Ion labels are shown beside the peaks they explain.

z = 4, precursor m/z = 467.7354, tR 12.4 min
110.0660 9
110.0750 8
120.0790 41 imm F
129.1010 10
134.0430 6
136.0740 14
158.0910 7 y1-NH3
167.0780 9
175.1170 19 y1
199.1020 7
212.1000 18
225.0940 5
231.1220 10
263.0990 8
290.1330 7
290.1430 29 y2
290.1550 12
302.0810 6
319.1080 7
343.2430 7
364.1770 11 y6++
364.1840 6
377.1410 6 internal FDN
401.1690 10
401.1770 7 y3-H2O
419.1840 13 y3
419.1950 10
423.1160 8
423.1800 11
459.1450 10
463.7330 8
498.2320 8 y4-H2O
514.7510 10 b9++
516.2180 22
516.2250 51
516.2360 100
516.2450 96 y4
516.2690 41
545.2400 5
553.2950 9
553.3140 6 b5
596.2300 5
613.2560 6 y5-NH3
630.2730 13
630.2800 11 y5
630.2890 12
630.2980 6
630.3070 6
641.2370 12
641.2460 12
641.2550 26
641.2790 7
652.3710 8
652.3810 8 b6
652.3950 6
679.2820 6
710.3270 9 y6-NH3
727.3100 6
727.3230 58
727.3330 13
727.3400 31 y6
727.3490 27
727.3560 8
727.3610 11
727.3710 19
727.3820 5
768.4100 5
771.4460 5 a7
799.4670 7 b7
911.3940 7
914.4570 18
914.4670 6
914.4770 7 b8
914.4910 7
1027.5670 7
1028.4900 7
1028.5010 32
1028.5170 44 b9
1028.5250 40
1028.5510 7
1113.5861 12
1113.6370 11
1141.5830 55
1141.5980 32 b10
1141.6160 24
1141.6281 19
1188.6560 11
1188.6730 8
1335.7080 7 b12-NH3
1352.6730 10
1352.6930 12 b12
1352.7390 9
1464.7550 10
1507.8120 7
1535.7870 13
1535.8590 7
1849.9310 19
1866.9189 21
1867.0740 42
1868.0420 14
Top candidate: VKHSTVFDNLPNPEDR
Estimated probability: 99%
Modified residues: none
Precursor mass error: -5.3 ppm
Bonds covered: 11 of 15
Species: Bos taurus

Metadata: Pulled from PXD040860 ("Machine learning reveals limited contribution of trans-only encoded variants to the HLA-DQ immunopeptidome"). Biological source: Homo sapiens. Recorded for this sample: run type: fraction series; strain: IHW09060; material: HLA-homozygous B lymphoblastoid cells; medium: RPMI with 15% fetal bovine serum and sodium pyruvate; extract: HLA-DQ-bound peptides (SPVL3 antibody affinity eluate); fraction: RP-HPLC fraction 20. Note that the peptides were measured with no protease digestion. Instrument used: TripleTOF 5600.